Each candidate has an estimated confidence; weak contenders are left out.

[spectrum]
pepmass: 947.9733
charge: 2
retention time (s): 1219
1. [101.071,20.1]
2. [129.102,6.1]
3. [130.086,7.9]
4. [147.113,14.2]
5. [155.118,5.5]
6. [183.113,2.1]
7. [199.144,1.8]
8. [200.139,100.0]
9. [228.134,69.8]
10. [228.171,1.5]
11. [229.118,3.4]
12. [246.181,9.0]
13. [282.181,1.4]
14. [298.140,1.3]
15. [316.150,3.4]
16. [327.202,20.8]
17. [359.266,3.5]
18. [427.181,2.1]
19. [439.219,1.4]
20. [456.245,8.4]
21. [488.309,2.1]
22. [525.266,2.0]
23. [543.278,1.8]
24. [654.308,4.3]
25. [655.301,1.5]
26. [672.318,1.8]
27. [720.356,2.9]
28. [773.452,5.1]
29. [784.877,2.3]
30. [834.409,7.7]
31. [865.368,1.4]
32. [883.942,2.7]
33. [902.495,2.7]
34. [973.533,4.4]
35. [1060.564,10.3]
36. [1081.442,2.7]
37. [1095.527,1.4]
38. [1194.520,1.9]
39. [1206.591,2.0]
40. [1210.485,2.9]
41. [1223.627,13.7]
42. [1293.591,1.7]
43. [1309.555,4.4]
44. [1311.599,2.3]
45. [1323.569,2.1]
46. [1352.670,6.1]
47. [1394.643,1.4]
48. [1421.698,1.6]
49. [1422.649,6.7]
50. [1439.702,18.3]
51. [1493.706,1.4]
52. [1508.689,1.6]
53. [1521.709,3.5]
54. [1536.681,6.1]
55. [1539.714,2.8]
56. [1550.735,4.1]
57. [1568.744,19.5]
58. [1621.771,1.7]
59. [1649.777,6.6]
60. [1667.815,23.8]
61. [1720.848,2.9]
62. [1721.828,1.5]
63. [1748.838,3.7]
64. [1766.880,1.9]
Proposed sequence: (+57.02)-AVVESEYSAEREELVK 0.85
Modifications: carbamidomethylation on the N-terminus
Theoretical neutral mass: 1893.9320 Da
Mass error: +0.0 ppm
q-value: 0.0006
Measured neutral mass: 1893.932 Da
Assigned peaks: {"147.113": "y(1)", "246.181": "y(2)", "359.266": "y(3)", "488.309": "y(4)", "773.452": "y(6)", "902.495": "y(7)", "973.533": "y(8)", "1060.564": "y(9)", "1223.627": "y(10)", "1352.670": "y(11)", "1439.702": "y(12)", "720.356": "y(12)^2+", "1568.744": "y(13)", "784.877": "y(13)^2+", "1667.815": "y(14)", "834.409": "y(14)^2+", "1766.880": "y(15)", "883.942": "y(15)^2+", "228.134": "b(2)", "327.202": "b(3)", "456.245": "b(4)", "543.278": "b(5)", "672.318": "b(6)", "1536.681": "b(13)", "1649.777": "b(14)", "1748.838": "b(15)", "129.102": "y(1)-H2O", "130.086": "y(1)-NH3", "228.171": "y(2)-H2O", "1206.591": "y(10)-NH3", "1421.698": "y(12)-H2O", "1550.735": "y(13)-H2O", "525.266": "b(5)-H2O", "654.308": "b(6)-H2O", "101.071": "a(1)", "200.139": "a(2)", "1508.689": "a(13)", "1621.771": "a(14)", "1720.848": "a(15)", "199.144": "internal VV", "229.118": "internal VE", "298.140": "internal VES-H2O", "316.150": "internal VES"}

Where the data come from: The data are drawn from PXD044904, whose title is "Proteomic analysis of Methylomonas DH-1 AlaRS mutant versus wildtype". Species of origin: Methylomonas sp. The study asks why a single-point mutation (L219M) in alanyl-tRNA synthetase raises lactate tolerance in the methanotroph Methylomonas sp. DH-1. Whole-cell proteomes of strains carrying wild-type AlaRS or AlaRS L219M were compared under normal growth and lactate stress. Cell lysate proteins (100 µg) in TEAB reduced with DTT, alkylated with IAA, trypsin-digested, desalted on Oasis HLB; nanoLC on PepMap C18 50 cm, 130 min gradient; Q Exactive Plus positive mode, data-dependent top 12. Proteins were proteolysed with trypsin. Acquisition: HCD on Q Exactive Plus.